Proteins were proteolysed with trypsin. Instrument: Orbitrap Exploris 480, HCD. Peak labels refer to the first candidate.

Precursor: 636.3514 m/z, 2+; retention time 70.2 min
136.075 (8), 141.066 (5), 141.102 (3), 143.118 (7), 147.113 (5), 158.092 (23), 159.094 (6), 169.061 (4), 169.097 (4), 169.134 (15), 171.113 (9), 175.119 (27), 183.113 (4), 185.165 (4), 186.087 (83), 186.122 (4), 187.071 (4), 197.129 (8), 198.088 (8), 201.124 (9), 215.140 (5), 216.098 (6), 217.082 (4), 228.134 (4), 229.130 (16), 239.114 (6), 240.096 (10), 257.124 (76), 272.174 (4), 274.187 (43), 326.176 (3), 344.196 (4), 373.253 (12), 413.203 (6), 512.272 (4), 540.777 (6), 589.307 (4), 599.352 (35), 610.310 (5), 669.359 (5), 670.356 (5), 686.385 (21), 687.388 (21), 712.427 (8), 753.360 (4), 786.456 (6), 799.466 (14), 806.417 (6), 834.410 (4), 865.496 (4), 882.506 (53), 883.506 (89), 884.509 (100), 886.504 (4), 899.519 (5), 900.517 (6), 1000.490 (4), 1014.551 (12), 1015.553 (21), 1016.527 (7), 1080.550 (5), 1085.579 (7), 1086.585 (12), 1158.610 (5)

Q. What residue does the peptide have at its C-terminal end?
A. R, that is, arginine.

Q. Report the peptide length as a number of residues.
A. 12 residues.

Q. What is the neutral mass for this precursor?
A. That works out to 1270.688 Da: (m/z − 1.00728) × 2.

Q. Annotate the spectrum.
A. y8-18 at 882.51; y2 at 274.19; y5 at 599.35; y1 at 175.12; y1-17 at 158.09; y7 at 799.47; y9 at 1014.55; b2 at 171.11; y6 at 712.43; a2 at 143.12; y1-17 isotope at 159.09; y8 at 900.52; y11 at 1158.61; b11-17 at 1080.55

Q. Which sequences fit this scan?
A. LGSNTSIPIDVR - 0.99

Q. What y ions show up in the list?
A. y1, y2, y5, y6, y7, y8, y9 and y11.

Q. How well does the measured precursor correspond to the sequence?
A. The computed m/z is 636.3513; the error is therefore +0.1 ppm.

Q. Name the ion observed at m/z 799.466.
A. Assignment for m/z 799.466: y7, i.e. the last 7 residues (SIPIDVR), charge 1+.

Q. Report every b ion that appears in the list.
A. b2.